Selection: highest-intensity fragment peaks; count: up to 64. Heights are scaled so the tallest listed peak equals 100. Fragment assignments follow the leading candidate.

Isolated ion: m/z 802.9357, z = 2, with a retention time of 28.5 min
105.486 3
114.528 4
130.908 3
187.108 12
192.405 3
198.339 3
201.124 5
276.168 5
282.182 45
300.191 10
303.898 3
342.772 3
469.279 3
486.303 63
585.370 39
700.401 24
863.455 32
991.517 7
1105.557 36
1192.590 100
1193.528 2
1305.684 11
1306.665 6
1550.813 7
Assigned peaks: 187.108: b2, 201.124: internal-SI, 276.168: y2, 282.182: b3-H2O, 300.191: b3, 469.279: y4-NH3, 486.303: y4, 585.370: y5, 700.401: y6, 863.455: y7, 991.517: y8, 1105.557: y9, 1192.590: y10, 1305.684: y11
Putative IDs:
- VSIISNQYDVPLTR	confident, 99%
Modified residues: none | Chemical formula: C71H117N19O23 | Precursor mass error: -0.1 ppm | Protein: Uncharacterized protein (ACA1_131600, L8GMG8) | Position in protein: 162-175 | Precursor neutral mass: 1603.857 Da | Cleavage: one end was not made by the enzyme

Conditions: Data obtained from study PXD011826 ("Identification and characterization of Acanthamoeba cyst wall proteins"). Sample: Acanthamoeba castellanii str. Neff. Sample conditions: strain: Neff; material: purified mature cyst walls. Peptides were produced with trypsin as the protease.